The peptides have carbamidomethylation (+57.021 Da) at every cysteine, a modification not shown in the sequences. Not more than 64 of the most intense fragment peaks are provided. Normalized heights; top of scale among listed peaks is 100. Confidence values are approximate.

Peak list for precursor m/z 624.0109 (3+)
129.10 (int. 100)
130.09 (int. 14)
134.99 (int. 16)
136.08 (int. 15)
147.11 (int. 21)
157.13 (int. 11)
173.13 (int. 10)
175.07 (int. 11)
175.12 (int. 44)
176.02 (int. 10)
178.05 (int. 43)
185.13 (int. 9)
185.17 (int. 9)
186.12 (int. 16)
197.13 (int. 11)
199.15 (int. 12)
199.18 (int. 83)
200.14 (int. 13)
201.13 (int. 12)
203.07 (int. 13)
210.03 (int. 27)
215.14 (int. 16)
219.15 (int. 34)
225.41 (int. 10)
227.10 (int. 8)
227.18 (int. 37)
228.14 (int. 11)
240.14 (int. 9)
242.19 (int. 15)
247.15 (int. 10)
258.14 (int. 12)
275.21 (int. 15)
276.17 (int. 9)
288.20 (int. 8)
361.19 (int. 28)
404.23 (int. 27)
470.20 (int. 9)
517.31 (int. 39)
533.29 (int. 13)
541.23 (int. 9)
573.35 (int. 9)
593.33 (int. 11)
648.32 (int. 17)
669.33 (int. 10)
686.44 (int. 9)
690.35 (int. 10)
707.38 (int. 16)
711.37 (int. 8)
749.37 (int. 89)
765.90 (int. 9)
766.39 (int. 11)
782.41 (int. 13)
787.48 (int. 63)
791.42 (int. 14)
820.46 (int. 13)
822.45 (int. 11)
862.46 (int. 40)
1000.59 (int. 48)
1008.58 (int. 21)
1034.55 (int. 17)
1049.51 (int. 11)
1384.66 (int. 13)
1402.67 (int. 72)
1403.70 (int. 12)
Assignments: 129.10 y1-H2O, 130.09 y1-NH3, 147.11 y1, 199.18 a2, 227.18 b2, 258.14 y4-H2O²⁺, 275.21 y2, 533.29 y4, 541.23 internal PEENA, 648.32 y5, 749.37 y6, 862.46 y7, 1008.58 b9, 1384.66 y12-H2O, 1402.67 y12
Leading candidate: LILKPEENALTDEEKK
Chance of being right: 99%
Other candidates: none found
Modified residues: none
Calculated mass: 1869.0095 Da
Matched intensity: 41%
Bond coverage: 8 of 15
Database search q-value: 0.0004
Source protein: Probable alpha-1,6-mannosyltransferase MNN11 (MNN11, P46985)
Measured neutral mass: 1869.011 Da

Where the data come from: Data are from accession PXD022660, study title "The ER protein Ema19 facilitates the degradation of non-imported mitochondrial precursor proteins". The study covers Chlamydomonas reinhardtii and Saccharomyces cerevisiae. Conditions of this sample: material: cell lysate; medium: full medium with 2% glucose; extract: GFP-Trap co-immunoprecipitation, on-bead tryptic digest. Protein digestion was performed with trypsin. Which instrument? Q Exactive HF. These are deconvoluted peaks, so an ion of higher charge, the precursor included, can appear at its 1+ m/z.